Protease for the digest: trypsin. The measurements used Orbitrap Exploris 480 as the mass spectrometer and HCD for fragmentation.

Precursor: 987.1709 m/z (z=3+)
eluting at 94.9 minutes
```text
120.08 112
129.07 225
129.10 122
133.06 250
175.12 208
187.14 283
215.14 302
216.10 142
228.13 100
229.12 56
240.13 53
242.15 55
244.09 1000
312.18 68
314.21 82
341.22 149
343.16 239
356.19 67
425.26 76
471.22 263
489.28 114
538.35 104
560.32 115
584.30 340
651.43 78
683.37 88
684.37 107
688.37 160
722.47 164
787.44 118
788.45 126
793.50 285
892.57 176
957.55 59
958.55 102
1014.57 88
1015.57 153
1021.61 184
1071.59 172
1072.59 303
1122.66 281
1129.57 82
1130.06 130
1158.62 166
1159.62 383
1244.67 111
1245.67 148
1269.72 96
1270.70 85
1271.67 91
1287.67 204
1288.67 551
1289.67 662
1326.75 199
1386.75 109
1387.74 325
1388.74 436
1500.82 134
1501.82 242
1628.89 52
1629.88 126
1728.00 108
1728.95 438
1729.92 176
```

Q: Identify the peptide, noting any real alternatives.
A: TLVEEKPYLCPECGAGFTEVAALLLHR (confidence 99%)

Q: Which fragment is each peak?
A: {"y1": 175.12, "y2": 312.18, "y3": 425.26, "y4": 538.35, "y5": 651.43, "y6": 722.47, "y7": 793.50, "y8": 892.57, "y9": 1021.61, "y10": 1122.66, "y12": 1326.75, "b2": 215.14, "b3": 314.21, "a2": 187.14, "VAA internal": 242.15, "imm. F": 120.08}

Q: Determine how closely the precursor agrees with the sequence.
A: Using the theoretical m/z of 987.1734, one obtains an error of -2.5 ppm.

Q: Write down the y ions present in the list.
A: y1, y2, y3, y4, y5, y6, y7, y8, y9, y10 and y12.

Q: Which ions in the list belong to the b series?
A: b2 and b3.

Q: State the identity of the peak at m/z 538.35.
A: It is y4 at m/z 538.35: the last 4 residues (LLHR), charge 1+.